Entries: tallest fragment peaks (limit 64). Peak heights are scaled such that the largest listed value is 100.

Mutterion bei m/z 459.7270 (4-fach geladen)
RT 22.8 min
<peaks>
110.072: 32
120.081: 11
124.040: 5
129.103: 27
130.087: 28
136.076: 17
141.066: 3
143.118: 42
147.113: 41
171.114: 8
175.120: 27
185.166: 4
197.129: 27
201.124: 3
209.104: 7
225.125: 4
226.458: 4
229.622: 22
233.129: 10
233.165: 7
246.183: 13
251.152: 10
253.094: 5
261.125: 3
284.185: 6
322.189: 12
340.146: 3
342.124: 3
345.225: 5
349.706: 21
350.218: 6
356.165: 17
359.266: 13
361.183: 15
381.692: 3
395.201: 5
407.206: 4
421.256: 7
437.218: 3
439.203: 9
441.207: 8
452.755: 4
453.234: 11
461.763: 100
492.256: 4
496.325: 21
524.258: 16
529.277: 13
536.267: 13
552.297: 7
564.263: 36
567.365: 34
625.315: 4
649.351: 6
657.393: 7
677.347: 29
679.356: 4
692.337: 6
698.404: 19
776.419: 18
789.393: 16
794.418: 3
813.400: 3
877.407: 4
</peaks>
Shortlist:
- GLGM(+15.99)HVIAHDPYAPADR - good, 90%
Mods: oxidation on M4; Chemical formula: C80H122N24O24S; Calculated mass: 1834.8785 Da; Precursor error: +0.2 ppm; Share of listed intensity explained: 30%; Cleavages seen: 7 of 16
Peak identities:
- a2, 143.118
- imm. H, 110.072
- y1, 175.120
- y4(2+), 229.622
- imm. Y, 136.076
- b10(2+), 524.258
- y7, 789.393
- y3, 361.183
- y5, 529.277
- int. IAH, 322.189
- y4-17, 441.207
- b2, 171.114
- int. HVIA, 421.256
- int. HVI, 350.218
- y6, 692.337
- y7(2+), 395.201
- int. IAHD, 437.218
- int. GM(+15.99)H, 342.124

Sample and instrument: The enzyme used for digestion was trypsin. The data were collected using HCD fragmentation.